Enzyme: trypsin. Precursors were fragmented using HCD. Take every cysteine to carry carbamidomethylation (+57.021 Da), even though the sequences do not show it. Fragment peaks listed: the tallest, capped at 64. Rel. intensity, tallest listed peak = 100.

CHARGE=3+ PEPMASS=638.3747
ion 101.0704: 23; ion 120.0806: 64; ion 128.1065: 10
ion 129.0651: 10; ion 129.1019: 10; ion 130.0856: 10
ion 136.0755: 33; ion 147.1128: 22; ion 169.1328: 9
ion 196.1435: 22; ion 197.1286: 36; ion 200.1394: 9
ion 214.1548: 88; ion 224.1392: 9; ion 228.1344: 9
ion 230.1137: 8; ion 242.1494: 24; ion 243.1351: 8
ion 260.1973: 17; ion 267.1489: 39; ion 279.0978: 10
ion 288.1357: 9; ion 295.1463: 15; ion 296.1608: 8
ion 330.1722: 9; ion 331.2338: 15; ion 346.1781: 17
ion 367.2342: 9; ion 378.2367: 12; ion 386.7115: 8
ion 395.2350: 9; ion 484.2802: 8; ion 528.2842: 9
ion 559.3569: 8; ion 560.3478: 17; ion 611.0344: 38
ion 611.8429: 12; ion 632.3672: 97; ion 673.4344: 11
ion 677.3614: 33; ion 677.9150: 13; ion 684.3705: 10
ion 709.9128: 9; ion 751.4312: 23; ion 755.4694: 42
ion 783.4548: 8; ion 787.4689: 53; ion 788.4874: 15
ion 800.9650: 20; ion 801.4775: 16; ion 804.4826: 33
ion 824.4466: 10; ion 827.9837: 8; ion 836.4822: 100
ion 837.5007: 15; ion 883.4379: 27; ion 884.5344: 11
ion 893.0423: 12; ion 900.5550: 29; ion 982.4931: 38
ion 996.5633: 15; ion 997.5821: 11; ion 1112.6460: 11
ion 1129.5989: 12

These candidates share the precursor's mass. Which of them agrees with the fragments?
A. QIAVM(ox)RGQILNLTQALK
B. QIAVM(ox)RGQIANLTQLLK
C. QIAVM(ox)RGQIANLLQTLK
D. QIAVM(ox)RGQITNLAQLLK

A fits best. Count of matched b and y ions: 13 for A, 9 for B, 9 for C and 9 for D.

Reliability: 99%
Peak labels: 101.0704: a1; 129.1019: y1-H2O; 130.0856: y1-NH3; 147.1128: y1; 200.1394: internal LN-CO; 214.1548: a2; 224.1392: b2-H2O; 228.1344: internal LN; 230.1137: internal TQ; 242.1494: b2; 260.1973: y2; 296.1608: b3-NH3; 331.2338: y3; 386.7115: b7++; 395.2350: b4-NH3; 560.3478: y5; 611.8429: b11-H2O++; 632.3672: precursor-H2O+++; 673.4344: y6; 677.9150: y12++; 751.4312: y13++; 787.4689: y7; 800.9650: y14++; 804.4826: y15-CH4SO++; 836.4822: y15++; 883.4379: b8-NH3; 900.5550: y8